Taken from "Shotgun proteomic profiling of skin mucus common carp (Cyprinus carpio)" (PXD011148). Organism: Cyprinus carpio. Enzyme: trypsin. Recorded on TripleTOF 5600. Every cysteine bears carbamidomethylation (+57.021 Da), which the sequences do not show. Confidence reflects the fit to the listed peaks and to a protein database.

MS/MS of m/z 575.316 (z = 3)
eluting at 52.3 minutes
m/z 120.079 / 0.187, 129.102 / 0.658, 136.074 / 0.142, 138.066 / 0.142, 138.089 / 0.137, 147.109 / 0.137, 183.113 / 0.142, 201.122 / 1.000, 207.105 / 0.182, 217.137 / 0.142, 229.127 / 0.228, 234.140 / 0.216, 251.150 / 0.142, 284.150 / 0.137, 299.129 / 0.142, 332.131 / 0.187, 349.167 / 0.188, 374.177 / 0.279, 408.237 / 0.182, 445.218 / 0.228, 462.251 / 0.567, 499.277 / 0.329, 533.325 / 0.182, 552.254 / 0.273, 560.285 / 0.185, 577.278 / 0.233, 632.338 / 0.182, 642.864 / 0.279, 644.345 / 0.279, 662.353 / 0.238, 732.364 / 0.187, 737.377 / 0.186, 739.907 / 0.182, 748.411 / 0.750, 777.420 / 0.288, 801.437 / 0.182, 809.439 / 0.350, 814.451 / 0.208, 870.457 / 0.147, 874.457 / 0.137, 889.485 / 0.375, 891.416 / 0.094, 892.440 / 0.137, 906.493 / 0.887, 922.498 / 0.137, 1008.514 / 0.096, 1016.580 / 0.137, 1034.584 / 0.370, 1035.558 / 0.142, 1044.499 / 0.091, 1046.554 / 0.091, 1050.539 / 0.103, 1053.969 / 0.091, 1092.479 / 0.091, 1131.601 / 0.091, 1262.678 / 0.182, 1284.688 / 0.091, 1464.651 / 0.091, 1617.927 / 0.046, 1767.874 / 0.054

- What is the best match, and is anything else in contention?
  DLPNHLKPFESVLSK
Confidence: high, 99%
Alternatives: none found

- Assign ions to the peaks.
  120.079  Imm-F
129.102  y1-H2O
201.122  a2
234.140  y2
499.277  y13^3+
533.325  y5
577.278  b5
642.864  y11^2+
644.345  y6-H2O
737.377  b13-NH3^2+
739.907  y13-NH3^2+
748.411  y13^2+
801.437  b7-NH3
809.439  y7
906.493  y8
1016.580  y9-H2O
1034.584  y9